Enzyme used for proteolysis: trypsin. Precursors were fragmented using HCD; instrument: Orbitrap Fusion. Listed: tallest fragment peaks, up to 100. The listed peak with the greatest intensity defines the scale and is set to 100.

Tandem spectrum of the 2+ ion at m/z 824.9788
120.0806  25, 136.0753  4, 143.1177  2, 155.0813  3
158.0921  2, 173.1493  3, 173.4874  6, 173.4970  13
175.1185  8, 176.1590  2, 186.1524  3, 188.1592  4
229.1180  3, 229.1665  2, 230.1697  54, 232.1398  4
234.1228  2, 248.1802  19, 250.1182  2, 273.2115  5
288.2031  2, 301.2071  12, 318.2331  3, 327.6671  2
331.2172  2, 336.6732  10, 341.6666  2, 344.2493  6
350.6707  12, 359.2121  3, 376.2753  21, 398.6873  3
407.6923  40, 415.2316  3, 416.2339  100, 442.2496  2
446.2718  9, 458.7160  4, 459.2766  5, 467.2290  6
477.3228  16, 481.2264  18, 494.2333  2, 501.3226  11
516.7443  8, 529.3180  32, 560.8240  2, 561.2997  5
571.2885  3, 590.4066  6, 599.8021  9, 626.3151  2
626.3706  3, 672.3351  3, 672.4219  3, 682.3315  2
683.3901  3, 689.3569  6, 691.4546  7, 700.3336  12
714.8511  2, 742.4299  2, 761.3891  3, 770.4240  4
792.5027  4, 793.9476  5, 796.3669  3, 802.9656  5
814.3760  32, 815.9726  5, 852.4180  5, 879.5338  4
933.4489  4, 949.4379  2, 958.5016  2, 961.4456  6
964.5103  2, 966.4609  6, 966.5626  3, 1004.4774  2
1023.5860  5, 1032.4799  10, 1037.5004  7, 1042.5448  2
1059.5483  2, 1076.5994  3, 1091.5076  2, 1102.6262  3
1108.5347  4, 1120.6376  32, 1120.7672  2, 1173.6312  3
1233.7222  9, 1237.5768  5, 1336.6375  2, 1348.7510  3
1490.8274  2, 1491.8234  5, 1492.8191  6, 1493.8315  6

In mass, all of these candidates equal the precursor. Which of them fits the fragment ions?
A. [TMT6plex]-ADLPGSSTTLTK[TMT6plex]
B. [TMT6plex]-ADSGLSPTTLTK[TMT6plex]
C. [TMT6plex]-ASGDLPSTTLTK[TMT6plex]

A; [TMT6plex]-ADLPGSSTTLTK[TMT6plex].

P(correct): 99%
Explained peaks: tag ion (230.1697), a1 (273.2115), b1 (301.2071), y1 (376.2753), b2 (416.2339), y2 (477.3228), a3 (501.3226), b3 (529.3180), y9 2+ (560.8240), y3 (590.4066), b4 (626.3706), b5 (683.3901), y4 (691.4546), a6 (742.4299), b6 (770.4240), y5 (792.5027), precursor-H2O 2+ (815.9726), y6 (879.5338), b8 (958.5016), y7 (966.5626), y8 (1023.5860), b9 (1059.5483), y9-H2O (1102.6262), y9 (1120.6376), y10 (1233.7222), y11 (1348.7510)